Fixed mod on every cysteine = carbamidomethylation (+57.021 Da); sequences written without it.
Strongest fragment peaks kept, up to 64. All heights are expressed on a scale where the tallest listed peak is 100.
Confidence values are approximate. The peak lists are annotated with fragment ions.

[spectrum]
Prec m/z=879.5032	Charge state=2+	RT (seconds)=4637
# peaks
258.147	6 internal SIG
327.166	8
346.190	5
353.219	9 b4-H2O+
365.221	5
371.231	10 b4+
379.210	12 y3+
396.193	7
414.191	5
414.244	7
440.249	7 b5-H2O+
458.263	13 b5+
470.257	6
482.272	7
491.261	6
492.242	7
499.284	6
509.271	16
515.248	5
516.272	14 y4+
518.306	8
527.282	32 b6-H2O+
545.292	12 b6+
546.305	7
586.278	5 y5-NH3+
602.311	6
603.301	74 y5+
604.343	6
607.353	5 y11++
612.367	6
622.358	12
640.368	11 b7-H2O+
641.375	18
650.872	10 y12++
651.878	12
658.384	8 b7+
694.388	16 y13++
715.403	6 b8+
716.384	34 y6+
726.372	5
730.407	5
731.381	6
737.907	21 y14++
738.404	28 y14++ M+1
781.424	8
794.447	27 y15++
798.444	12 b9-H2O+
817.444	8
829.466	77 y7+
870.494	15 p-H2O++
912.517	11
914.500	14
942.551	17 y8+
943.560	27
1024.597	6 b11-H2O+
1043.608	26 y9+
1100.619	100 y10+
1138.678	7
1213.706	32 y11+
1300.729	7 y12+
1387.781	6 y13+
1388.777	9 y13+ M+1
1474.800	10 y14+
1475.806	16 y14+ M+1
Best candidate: GIISSSIGTILISHGFR
Posterior probability: 99%
Runners-up: none
Modifications: none
Chemical formula: C79H132N22O23
Precursor mass error: +4.7 ppm
Bonds covered: 13 of 16
Neutral mass: 1756.992 Da
Residues the ladder does not order: G1-I2, G15-R17

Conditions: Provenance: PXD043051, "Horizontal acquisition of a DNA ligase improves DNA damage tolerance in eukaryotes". The sample under study is from Adineta vaga. The sample: material: whole animal soluble protein extract. Protease used: trypsin. Mass spectrometer used: timsTOF Pro.